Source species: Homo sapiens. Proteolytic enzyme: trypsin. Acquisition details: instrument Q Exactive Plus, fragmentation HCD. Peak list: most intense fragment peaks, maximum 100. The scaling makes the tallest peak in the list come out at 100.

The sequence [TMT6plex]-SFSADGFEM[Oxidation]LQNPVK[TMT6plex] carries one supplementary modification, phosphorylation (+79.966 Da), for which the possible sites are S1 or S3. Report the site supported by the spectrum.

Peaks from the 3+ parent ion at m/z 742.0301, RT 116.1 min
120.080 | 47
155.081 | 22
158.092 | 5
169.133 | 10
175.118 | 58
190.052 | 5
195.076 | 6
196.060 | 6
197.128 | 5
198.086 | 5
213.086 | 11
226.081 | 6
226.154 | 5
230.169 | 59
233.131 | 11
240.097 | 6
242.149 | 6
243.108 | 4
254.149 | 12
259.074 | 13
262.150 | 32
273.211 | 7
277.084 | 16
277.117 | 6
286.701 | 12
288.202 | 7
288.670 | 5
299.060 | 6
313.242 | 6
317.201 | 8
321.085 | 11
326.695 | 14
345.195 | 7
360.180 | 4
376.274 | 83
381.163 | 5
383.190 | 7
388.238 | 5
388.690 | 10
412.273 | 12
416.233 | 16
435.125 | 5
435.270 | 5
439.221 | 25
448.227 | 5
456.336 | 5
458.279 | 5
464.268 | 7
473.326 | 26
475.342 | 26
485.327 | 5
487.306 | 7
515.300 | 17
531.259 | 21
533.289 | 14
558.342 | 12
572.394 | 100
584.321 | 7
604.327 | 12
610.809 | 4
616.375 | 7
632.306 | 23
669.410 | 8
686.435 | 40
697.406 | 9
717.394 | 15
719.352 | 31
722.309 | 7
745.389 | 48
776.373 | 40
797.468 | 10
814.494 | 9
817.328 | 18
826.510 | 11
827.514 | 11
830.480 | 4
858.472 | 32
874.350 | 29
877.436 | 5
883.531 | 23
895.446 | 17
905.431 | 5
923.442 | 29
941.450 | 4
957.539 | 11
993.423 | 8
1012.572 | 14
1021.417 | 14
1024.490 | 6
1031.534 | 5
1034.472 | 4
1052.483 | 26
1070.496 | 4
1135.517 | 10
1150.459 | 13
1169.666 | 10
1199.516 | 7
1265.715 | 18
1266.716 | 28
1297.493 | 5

The site turns out to be S3: [TMT6plex]-SFS[Phospho]ADGFEM[Oxidation]LQNPVK[TMT6plex]. Ion evidence (b1 at 317.201 and b2 at 464.268) fits S3, not S1.

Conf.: secure, 99%
Ion assignments: 120.08 is F immonium | 230.17 is tag ion | 286.70 is y3^2 | 317.20 is b1 | 376.27 is y1 | 464.27 is b2 | 475.34 is y2 | 533.29 is b3-H3PO4 | 572.39 is y3 | 604.33 is b4-H3PO4 | 669.41 is y4-NH3 | 686.44 is y4 | 719.35 is b5-H3PO4 | 776.37 is b6-H3PO4 | 797.47 is y5-NH3 | 814.49 is y5 | 817.33 is b5 | 874.35 is b6 | 923.44 is b7-H3PO4 | 993.42 is a7 | 1021.42 is b7 | 1052.48 is b8-H3PO4 | 1150.46 is b8 | 1199.52 is b9-H3PO4 | 1297.49 is b9